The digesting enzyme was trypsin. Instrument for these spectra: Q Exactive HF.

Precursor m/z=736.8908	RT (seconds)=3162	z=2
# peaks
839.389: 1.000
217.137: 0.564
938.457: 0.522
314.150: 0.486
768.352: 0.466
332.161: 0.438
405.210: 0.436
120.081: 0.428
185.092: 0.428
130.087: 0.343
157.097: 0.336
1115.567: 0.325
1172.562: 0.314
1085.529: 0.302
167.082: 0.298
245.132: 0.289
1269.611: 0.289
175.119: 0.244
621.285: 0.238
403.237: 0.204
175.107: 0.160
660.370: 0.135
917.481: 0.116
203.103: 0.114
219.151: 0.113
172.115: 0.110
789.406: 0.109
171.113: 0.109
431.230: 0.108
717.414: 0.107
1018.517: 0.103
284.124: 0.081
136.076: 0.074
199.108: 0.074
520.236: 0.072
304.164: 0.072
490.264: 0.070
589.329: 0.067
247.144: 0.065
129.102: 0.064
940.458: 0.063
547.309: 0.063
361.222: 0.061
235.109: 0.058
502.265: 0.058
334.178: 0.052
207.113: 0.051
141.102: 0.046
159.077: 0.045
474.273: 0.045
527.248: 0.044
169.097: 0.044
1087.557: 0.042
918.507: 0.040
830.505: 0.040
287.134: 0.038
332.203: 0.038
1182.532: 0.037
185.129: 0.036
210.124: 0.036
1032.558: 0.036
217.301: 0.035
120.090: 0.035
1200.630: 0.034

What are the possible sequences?
MLLPTQEAVESVR
Chance of being right: 0.99

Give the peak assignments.
y1 175.119 | y3 361.222 | y4 490.264 | y5 589.329 | y6 660.370 | y7 789.406 | y8 917.481 | y9 1018.517 | y10 1115.567 | b2 245.132 | a2 217.137

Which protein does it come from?
Tripeptidyl-peptidase sed2 (sed2, Q70J59, Aspergillus fumigatus), residues 91 to 103; number of other genes with the same peptide: 4.

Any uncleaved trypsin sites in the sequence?
Zero.